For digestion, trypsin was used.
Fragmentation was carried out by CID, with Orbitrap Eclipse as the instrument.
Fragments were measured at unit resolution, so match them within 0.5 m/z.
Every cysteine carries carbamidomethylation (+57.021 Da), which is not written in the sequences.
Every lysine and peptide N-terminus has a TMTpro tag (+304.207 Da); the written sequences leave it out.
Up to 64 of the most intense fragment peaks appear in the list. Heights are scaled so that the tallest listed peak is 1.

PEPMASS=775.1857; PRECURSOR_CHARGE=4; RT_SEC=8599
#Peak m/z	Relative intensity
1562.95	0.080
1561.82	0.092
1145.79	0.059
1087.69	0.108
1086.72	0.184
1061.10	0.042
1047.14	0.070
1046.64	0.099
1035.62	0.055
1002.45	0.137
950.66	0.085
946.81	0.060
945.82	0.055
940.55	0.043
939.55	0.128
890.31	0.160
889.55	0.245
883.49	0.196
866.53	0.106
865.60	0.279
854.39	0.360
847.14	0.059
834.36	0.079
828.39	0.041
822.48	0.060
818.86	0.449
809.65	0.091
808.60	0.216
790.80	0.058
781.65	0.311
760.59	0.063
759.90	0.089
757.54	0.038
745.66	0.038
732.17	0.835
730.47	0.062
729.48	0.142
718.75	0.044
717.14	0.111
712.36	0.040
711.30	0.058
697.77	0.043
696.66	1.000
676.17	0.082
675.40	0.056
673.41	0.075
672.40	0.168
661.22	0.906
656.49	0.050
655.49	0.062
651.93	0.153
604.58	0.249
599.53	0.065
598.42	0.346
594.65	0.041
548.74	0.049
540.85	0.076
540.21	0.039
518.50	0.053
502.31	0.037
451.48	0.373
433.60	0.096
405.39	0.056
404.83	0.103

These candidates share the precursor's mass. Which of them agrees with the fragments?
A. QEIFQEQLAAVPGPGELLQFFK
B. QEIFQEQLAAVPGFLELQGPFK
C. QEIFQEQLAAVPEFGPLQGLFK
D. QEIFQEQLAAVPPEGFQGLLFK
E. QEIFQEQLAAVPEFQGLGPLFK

The peptide is QEIFQEQLAAVPEFQGLGPLFK (E).

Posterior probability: 0.99
Labelled peaks: 696.66: b9++, 661.22: b8++, 732.17: b10++, 818.86: y12++, 451.48: y1, 854.39: y13++, 598.42: y2, 781.65: b11++, 865.60: y5, 604.58: b7++, 889.55: y14++, 808.60: y4, 866.53: y5 iso1, 404.83: y4++, 433.60: y5++ or b1, 1561.82: b11, 809.65: y4 iso1, 950.66: b5, 1562.95: b11 iso1, 599.53: y2 iso1, 822.48: b4, 675.40: b3, 1035.62: y7, 518.50: y7++